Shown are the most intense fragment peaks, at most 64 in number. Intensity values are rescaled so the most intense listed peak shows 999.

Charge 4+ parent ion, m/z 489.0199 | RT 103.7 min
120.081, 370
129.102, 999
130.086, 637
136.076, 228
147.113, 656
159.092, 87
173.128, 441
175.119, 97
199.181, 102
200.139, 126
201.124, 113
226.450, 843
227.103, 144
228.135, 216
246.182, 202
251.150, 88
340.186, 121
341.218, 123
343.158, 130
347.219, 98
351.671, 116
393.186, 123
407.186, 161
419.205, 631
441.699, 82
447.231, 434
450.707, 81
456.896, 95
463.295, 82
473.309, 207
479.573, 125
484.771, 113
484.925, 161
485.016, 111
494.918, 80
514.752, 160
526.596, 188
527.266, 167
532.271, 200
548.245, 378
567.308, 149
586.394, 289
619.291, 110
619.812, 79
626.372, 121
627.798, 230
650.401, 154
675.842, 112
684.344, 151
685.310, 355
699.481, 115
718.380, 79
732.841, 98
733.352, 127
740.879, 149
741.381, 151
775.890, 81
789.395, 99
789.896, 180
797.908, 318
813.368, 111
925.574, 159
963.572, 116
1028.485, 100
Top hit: RFDEHQSKPEILNLVK
Reliability: very high
Modifications: none; Formula: C87H141N25O26; Monoisotopic mass: 1952.0480 Da; Explained intensity: 64%; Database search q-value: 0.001; Source protein: Collagen alpha-3(VI) chain (COL6A3, P12111); Position in protein: 889-904; Termini: one end was not made by the enzyme; Residues whose order the peaks leave open: R1-D3, P9-E10
Labelled peaks:
- 129.102: y1-H2O
- 147.113: y1
- 130.086: y1-NH3
- 419.205: b3
- 548.245: b4
- 120.081: immonium F
- 685.310: b5
- 797.908: b13++
- 586.394: y5
- 627.798: b10++
- 228.135: internal LN
- 473.309: y4
- 246.182: y2
- 532.271: b13+++
- 789.896: b13-NH3++ 13C
- 407.186: b6++
- 514.752: b8++
- 925.574: y8
- 684.344: b11++
- 741.381: b12++ 13C
- 740.879: b12++
- 227.103: internal PE
- 343.158: b5++
- 200.139: internal LN-CO
- 341.218: internal ILN
- 340.186: internal PEI
- 626.372: y11-NH3++
- 699.481: y6
- 484.771: precursor-NH3++++
- 813.368: b6
- 619.291: b10-NH3++
- 1028.485: b8
- 789.395: b13-NH3++
- 441.699: b7-H2O++
- 463.295: y8++
- 450.707: b7++

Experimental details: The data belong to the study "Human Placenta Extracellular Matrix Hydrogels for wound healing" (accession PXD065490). The biological material was derived from Homo sapiens. Recorded for this sample: material: decellularized placental extracellular matrix. The digest was prepared with trypsin. Instrument = Orbitrap Exploris 480.